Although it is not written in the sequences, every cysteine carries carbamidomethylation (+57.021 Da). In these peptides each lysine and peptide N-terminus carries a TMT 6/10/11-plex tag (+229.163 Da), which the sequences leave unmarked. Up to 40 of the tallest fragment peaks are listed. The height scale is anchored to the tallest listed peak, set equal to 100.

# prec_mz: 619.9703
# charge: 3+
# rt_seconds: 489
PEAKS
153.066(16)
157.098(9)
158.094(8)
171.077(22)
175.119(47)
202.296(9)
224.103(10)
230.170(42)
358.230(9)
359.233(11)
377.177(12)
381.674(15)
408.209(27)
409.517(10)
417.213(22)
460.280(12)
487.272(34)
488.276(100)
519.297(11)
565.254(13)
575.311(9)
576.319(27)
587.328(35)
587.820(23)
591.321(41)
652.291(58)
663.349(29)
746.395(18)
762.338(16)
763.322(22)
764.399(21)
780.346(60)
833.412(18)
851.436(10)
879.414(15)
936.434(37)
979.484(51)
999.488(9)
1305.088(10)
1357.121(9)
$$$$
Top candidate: STTGSTSAGVQSSTSN[+0.9840]R
Match confidence: secure, 98%
Elemental formula: C69[13C]4H125N22[15N]O33
Explained intensity: 56%
Bonds covered: 12 of 16
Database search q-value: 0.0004
Observed mass: 1856.889 Da
Matched peaks: internal GV (157.098) | y1-NH3 (158.094) | y1 (175.119) | whole tag (230.170) | y3 (377.177) | y7-H2O(2+) (381.674) | b3 (519.297) | y5 (565.254) | b4 (576.319) | y6 (652.291) | b5 (663.349) | b6-H2O (746.395) | y7-H2O (762.338) | y7-NH3 (763.322) | b6 (764.399) | y7 (780.346) | b7-H2O (833.412) | b7 (851.436) | y8 (879.414) | y9 (936.434) | b9 (979.484)

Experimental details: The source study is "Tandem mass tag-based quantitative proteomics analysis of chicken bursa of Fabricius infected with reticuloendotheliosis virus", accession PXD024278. Organism: Gallus gallus. Bursa ground in liquid nitrogen, TCA/acetone precipitation, SDS lysis, trypsin digestion, TMT labelling and pooling, high-pH reversed-phase fractionation into 6 fractions; nanoLC (EASY-nLC 1000) Q Exactive Plus DDA. Sample details: strain: specific-pathogen-free chicken; material: bursa of Fabricius; fraction: 5. For digestion, trypsin was used. Mass spectrometer Q Exactive Plus, fragmentation HCD.